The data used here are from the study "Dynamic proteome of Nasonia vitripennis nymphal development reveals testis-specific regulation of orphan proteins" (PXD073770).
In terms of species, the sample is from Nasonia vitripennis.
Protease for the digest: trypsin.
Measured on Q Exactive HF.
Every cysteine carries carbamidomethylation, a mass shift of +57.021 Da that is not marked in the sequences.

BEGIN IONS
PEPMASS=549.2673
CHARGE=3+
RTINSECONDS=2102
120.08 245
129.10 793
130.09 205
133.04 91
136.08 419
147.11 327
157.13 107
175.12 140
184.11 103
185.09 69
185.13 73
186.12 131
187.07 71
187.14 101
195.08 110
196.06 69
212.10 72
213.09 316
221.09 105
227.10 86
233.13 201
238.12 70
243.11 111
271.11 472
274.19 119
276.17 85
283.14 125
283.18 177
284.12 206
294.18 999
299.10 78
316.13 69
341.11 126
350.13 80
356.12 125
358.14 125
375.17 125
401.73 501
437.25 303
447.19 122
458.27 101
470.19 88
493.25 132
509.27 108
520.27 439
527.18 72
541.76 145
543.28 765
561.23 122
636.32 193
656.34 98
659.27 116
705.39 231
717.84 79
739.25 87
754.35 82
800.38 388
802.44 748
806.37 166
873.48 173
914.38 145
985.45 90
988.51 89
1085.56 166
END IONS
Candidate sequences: {"NPYGEPDAPGKPEFK": "99%"}
Modifications: none | Molecular formula: C75H108N18O24 | Calculated monoisotopic mass: 1644.7784 Da | Precursor error: +1.0 ppm | Matched intensity: 72% | Bonds covered: 10 of 14 | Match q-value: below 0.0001 | Residues the ladder does not order: N1-P2, G4-E5, G10-K11, P12-E13
Peak identities: {"147.11": "y1", "294.18": "y2", "520.27": "y4", "705.39": "y6", "802.44": "y7", "401.73": "y7++", "873.48": "y8", "437.25": "y8++", "988.51": "y9", "1085.56": "y10", "543.28": "y10++", "636.32": "y12++", "717.84": "y13++", "212.10": "b2", "375.17": "b3", "561.23": "b5", "129.10": "y1-H2O", "130.09": "y1-NH3", "276.17": "y2-H2O", "195.08": "b2-NH3", "358.14": "b3-NH3", "184.11": "a2", "185.09": "internal PD-CO", "186.12": "internal GK", "187.07": "internal GE", "213.09": "internal PD", "221.09": "internal YG", "227.10": "internal EP", "283.18": "internal PGK", "284.12": "internal GEP", "350.13": "internal YGE", "447.19": "internal PYGE", "509.27": "internal PGKPE", "656.34": "internal PGKPEF", "659.27": "internal PYGEPD", "120.08": "F immonium", "136.08": "Y immonium"}